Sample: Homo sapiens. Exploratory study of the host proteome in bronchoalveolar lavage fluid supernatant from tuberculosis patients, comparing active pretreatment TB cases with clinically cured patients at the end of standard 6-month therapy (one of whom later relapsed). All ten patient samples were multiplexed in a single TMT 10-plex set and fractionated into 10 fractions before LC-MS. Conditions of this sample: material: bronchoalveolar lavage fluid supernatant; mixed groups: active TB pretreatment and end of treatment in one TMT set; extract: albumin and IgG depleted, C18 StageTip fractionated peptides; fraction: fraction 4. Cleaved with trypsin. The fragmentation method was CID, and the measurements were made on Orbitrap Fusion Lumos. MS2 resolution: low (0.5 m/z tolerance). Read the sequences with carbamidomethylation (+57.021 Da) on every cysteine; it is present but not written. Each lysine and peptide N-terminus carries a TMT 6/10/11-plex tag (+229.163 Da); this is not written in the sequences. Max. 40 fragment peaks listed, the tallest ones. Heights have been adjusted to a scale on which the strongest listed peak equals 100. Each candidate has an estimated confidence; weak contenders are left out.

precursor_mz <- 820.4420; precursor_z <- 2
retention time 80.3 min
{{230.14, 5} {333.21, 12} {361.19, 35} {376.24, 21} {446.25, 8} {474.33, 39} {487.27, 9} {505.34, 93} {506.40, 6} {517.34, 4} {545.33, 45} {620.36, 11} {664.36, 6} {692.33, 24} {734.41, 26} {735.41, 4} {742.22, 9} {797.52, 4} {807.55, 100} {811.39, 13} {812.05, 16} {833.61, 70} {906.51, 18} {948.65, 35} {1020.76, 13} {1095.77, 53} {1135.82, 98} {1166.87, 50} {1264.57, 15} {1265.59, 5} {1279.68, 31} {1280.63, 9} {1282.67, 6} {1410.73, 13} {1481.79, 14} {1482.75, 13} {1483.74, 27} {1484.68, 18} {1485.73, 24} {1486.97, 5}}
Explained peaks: 333.21 [a1], 361.19 [b1], 376.24 [y1], 446.25 [a2], 474.33 [b2], 487.27 [y2-H2O], 505.34 [y2], 506.40 [y2 M+1], 517.34 [a3], 545.33 [b3], 620.36 [y3], 664.36 [a4], 692.33 [b4], 734.41 [y4], 735.41 [y4 M+1], 807.55 [b5], 811.39 [prec-H2O(2+)], 833.61 [y5], 906.51 [b6], 948.65 [y6], 1020.76 [b7], 1095.77 [y7], 1135.82 [b8], 1166.87 [y8], 1264.57 [b9], 1265.59 [b9 M+1], 1279.68 [y9], 1280.63 [y9 M+1]
Sequence: MLAFDVNDEK, 99%
Mods: only the fixed ones | Mass error: +0.1 ppm | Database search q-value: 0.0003 | Species: Homo sapiens | Observed mass: 1638.869 Da | Specificity: one end was not made by the enzyme | Order taken from the database: none